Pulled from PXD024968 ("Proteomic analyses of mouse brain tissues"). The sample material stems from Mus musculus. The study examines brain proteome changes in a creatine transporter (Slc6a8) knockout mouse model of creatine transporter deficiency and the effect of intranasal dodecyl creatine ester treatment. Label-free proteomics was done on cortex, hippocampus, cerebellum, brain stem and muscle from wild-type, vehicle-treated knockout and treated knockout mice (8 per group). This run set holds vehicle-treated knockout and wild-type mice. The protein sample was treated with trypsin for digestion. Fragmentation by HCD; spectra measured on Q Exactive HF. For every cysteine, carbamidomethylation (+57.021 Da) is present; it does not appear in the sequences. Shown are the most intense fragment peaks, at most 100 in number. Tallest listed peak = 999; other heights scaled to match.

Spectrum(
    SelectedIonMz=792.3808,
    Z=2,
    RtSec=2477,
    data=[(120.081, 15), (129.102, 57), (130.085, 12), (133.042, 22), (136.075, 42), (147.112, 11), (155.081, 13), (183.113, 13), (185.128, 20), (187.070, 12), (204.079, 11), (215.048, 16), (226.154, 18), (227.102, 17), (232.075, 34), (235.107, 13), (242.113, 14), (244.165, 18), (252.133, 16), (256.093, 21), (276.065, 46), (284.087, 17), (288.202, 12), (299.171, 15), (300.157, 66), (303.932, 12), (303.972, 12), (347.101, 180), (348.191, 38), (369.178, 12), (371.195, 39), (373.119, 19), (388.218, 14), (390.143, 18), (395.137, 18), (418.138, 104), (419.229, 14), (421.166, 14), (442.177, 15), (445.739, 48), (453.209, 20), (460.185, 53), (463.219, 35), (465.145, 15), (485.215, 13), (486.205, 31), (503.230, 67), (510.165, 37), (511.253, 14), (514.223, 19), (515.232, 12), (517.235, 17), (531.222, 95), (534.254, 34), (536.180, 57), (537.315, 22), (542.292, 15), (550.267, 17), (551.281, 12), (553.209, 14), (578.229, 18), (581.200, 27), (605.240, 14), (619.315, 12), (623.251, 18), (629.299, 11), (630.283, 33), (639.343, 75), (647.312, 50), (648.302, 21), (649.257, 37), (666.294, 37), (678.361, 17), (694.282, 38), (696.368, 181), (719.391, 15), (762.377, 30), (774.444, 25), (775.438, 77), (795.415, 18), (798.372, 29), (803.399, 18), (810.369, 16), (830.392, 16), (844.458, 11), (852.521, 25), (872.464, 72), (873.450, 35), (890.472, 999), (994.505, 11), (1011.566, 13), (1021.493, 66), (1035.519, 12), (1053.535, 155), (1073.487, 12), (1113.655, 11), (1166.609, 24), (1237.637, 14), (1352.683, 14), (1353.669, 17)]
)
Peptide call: ACDALYPPGPPSNPK
How sure: very strong
Modifications: only the fixed ones
Intensity explained: 67%
Source protein: Titin (Ttn, A2ASS6)
Stretches of unproven order: A1-C2, P11-N13
Ion assignments: 147.11: y1, 244.17: y2, 542.29: y5, 639.34: y6, 696.37: y7, 890.47: y9, 445.74: y9 2+, 1053.54: y10, 1166.61: y11, 1352.68: y13, 232.08: b2, 347.10: b3, 418.14: b4, 531.22: b5, 694.28: b6, 129.10: y1-H2O, 130.09: y1-NH3, 226.15: y2-H2O, 678.36: y7-H2O, 872.46: y9-H2O, 873.45: y9-NH3, 1035.52: y10-H2O, 204.08: a2, 390.14: a4, 503.23: a5, 666.29: a6, 155.08: internal-PG, 185.13: internal-AL, 187.07: internal-DA, 252.13: internal-PPG, 276.07: internal-CD, 300.16: internal-DAL, 348.19: internal-ALY, 460.19: internal-CDAL, 463.22: internal-DALY, 133.04: C(cam) immonium, 136.08: Y immonium